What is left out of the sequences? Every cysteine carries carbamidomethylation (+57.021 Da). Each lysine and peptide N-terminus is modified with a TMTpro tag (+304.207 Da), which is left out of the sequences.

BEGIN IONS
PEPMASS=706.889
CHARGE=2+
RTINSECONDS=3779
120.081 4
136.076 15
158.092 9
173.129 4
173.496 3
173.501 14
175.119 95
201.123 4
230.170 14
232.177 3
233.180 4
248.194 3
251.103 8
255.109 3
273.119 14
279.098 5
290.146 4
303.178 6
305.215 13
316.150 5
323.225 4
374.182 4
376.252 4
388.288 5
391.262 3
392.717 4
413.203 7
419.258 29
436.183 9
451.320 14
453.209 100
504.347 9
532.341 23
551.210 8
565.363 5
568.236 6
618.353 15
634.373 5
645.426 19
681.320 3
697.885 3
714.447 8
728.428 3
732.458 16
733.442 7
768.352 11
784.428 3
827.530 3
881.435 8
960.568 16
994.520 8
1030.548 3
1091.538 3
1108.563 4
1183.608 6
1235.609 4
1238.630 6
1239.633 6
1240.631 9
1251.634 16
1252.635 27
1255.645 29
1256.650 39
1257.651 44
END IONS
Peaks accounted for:
136.08 immonium Y
158.09 y1-NH3+
173.13 int. LS-CO
175.12 y1+
201.12 int. LS
251.10 int. DY-CO
273.12 y2-NH3+
279.10 int. DY
290.15 y2+
305.22 cleaved tag
316.15 int. SID
391.26 a1+
419.26 b1+
436.18 y3-NH3+
453.21 y3+
504.35 a2+
532.34 b2+
551.21 y4-NH3+
568.24 y4+
645.43 b3+
681.32 y5+
697.89 parent-H2O++
714.45 b4-H2O+
732.46 b4+
768.35 y6+
827.53 b5-H2O+
881.44 y7+
960.57 b6+
994.52 y8+
Best match: NLLSIDYDR
Chance of being right: 99%
Mods: only the fixed ones | Formula: C56[13C]7H102N14[15N]2O20 | Calculated mass: 1411.7632 Da | Share of listed intensity explained: 58% | Backbone bonds with an ion: 8 of 8 | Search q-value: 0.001 | Protein: Teneurin-2 (Tenm2, Q9R1K2) | Species: Rattus norvegicus | Order taken from the database: none

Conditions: The biological material was derived from Rattus norvegicus. The sample: material: whole brain. Protein cleavage by trypsin. The spectra come from Orbitrap Fusion, and fragmentation was by HCD.